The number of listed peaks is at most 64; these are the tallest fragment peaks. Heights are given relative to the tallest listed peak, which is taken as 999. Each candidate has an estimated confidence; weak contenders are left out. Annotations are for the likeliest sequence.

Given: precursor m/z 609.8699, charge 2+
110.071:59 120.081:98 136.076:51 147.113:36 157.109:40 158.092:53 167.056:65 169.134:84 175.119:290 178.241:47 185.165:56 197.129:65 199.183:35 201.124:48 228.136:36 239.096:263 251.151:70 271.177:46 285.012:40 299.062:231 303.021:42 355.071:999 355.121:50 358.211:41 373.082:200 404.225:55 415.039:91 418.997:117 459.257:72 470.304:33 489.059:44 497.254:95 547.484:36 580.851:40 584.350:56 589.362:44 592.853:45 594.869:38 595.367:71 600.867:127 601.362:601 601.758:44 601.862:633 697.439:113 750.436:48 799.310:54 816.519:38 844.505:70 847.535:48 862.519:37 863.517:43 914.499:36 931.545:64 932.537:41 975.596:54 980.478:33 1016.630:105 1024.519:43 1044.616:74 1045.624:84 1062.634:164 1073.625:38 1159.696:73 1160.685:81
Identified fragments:
601.862 → precursor-NH3 2+ isotope
601.362 → precursor-NH3 2+
175.119 → y1
1062.634 → y9
600.867 → precursor-H2O 2+
697.439 → b6
1016.630 → a9
120.081 → imm(F)
1045.624 → y9-NH3
1044.616 → b9
844.505 → b7
931.545 → b8
584.350 → b5
975.596 → y8
158.092 → y1-NH3
271.177 → y2-NH3
358.211 → y3-NH3
157.109 → y1-H2O
862.519 → y7
914.499 → b8-NH3
470.304 → b4
Ranked matches: {"RSILNLFSLR": "near certain, 99%"}
Mods: none | Cleavages seen: 9 of 9 | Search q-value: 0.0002 | Residues the ladder does not order: none

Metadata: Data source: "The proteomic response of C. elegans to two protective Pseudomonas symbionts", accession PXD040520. The biological source of the sample is Caenorhabditis elegans. Sample details: material: whole body; genotype: wild type; treatment: Pseudomonas lurida MYb11; time: 12 h post L4 (young adult); medium: peptone-free medium plates. Digestion protease: trypsin. Fragmentation was carried out by HCD, with Orbitrap Fusion Lumos as the instrument.